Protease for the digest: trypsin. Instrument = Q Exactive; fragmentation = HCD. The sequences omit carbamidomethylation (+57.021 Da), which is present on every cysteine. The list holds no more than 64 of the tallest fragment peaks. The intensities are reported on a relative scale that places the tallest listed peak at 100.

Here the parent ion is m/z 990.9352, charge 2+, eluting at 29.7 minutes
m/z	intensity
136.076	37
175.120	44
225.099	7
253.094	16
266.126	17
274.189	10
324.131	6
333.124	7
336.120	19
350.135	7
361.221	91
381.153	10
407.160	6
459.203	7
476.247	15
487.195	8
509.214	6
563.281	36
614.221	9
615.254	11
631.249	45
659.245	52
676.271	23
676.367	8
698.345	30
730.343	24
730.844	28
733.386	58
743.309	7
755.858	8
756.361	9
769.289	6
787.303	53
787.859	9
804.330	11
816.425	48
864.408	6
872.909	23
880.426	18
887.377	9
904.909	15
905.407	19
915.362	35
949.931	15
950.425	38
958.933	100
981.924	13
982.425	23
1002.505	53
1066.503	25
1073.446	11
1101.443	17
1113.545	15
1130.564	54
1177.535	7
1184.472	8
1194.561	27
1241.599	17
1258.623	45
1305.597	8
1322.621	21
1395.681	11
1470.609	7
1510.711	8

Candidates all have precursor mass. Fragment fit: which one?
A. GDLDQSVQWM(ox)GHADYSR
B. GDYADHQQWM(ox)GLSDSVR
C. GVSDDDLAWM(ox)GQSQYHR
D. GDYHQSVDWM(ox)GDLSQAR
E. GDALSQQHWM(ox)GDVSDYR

(B)
Per candidate, the matched b and y ions number 2 for A, 20 for B, 1 for C, 4 for D and 2 for E.

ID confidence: 0.99
Ion assignments: 175.120 is y1; 274.189 is y2; 361.221 is y3; 476.247 is y4; 563.281 is y5; 676.367 is y6; 733.386 is y7; 880.426 is y8; 1066.503 is y9; 1194.561 is y10; 1322.621 is y11; 730.343 is y12^2; 787.859 is y13^2; 904.909 is y15^2; 336.120 is b3; 407.160 is b4; 659.245 is b6; 787.303 is b7; 915.362 is b8; 1101.443 is b9; 816.425 is y8-CH4SO; 1002.505 is y9-CH4SO; 1130.564 is y10-CH4SO; 1177.535 is y10-NH3; 1258.623 is y11-CH4SO; 1305.597 is y11-NH3; 1395.681 is y12-CH4SO; 698.345 is y12-CH4SO^2; 1510.711 is y13-CH4SO; 755.858 is y13-CH4SO^2; 872.909 is y15-CH4SO^2; 769.289 is b7-H2O; 631.249 is a6; 1073.446 is a9; 958.933 is prec-CH4SO^2; 981.924 is prec-H2O^2; 982.425 is prec-NH3^2; 225.099 is DH-CO internal; 253.094 is DH internal; 266.126 is HQ internal; 324.131 is ADH internal; 350.135 is DYA internal; 381.153 is DHQ internal; 487.195 is YADH internal; 509.214 is DHQQ internal; 136.076 is imm(Y); 730.844 is y12^2 13C; 756.361 is y13-CH4SO^2 13C; 905.407 is y15^2 13C